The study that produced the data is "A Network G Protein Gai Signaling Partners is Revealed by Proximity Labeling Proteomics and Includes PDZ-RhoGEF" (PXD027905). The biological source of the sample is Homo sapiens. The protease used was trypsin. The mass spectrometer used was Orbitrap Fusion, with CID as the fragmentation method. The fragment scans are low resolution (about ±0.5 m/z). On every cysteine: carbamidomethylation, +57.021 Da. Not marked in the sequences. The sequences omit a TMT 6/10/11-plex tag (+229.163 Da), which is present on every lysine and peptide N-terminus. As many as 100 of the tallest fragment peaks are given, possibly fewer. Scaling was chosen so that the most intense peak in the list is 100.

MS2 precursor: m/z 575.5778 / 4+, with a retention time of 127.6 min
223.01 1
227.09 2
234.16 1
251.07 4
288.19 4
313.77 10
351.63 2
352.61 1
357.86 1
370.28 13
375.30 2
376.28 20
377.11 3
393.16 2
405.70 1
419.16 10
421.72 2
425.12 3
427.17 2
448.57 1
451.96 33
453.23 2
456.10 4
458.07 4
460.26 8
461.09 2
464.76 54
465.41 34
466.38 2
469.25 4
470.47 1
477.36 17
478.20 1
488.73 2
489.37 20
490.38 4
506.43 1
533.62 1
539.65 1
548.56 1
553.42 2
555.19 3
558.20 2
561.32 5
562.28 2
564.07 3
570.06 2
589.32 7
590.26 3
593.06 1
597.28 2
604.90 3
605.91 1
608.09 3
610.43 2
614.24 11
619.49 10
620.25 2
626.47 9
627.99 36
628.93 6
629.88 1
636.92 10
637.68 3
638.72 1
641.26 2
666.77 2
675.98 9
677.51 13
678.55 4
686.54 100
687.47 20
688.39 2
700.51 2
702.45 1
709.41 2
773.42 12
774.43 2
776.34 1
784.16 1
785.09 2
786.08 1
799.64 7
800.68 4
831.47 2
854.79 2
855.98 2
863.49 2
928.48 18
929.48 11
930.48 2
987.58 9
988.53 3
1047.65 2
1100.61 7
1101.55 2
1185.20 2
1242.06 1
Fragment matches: y2 288.19, y4 460.26, y5 589.32, y7 831.47, y8 928.48, y8 2+ 464.76, b8 2+ 636.92, b9 2+ 686.54, b11 2+ 799.64, b12 2+ 855.98, b3-H2O 2+ 370.28, b8-H2O 2+ 627.99, b9-H2O 2+ 677.51, y4 iso1 461.09, y5 iso1 590.26, y8 iso1 929.48
Leading candidate: LKGEIDASVPELEGDLR - confident, 99%
PTMs: only the fixed ones
Calculated mass: 2298.2837 Da
Explained intensity: 43%
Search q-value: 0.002
Protein match: Neuroblast differentiation-associated protein AHNAK (AHNAK, Q09666)
Species: Homo sapiens
Residues the ladder does not order: L1-S8, G14-D15, L16-R17